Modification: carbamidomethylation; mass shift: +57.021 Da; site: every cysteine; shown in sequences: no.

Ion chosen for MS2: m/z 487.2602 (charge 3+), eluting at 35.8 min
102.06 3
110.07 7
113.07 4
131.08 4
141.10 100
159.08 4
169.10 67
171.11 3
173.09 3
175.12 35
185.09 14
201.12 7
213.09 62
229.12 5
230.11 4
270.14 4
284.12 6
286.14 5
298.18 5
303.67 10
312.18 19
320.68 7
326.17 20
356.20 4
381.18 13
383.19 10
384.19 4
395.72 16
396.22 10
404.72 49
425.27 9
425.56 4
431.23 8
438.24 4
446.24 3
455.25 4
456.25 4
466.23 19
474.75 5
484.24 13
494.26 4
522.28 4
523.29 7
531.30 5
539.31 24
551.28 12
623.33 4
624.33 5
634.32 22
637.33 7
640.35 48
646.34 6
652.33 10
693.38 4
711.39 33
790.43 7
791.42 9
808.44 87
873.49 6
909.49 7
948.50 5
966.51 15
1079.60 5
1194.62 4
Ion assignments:
y1 +R 175.12
y2 +H 312.18
y4 +NL 539.31
y5 +T 640.35
y5(2+) 320.68
y6 +A 711.39
y6(2+) 356.20
y7 +P 808.44
y7(2+) 404.72
y8 +T 909.49
y8(2+) 455.25
y9 +G 966.51
y10 +L 1079.60
y11 +D 1194.62
y12(2+) +P 646.34
y12(3+) 431.23
b2 +PA 169.10
b4 +PD 381.18
b5 +L 494.26
b6 +G 551.28
b7 +T 652.33
y4-NH3 522.28
y5-NH3 623.33
y6-H2O 693.38
y7-H2O 790.43
y7-NH3 791.42
y7-H2O(2+) 395.72
y7-NH3(2+) 396.22
y8-H2O(2+) 446.24
y9-H2O 948.50
y9-H2O(2+) 474.75
y10-H2O(2+) 531.30
y12-H2O(2+) 637.33
b7-H2O 634.32
a2 141.10
a6 523.29
a7 624.33
int(GT-CO) 131.08
int(GT) 159.08
int(LG) 171.11
int(AT) 173.09
int(PD-CO) 185.09
int(DL-CO) 201.12
int(PD) 213.09
int(DL) 229.12
int(TPA) 270.14
int(APD) 284.12
int(DLG) 286.14
int(PDL) 326.17
int(PDLG) 383.19
int(PATN) 384.19
int(PDLGT) 484.24
imm. H 110.07
Top hit: PAPDLGTPATNLHR (very likely)
PTMs: none
Error: +0.6 ppm
Share of listed intensity explained: 92%
Order not shown by the fragments: P1-A2, N11-L12

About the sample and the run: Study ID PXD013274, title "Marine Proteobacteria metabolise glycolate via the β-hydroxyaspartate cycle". The sample was sourced from Paracoccus denitrificans PD1222. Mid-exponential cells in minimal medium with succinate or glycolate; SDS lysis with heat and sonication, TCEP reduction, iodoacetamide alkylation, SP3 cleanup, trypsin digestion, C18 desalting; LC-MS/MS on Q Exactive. Sample conditions: strain: PD1222; material: cells; time: mid-exponential phase; extract: SDS lysate, tryptic peptides (SP3). Enzyme: trypsin. The spectra were recorded on Q Exactive.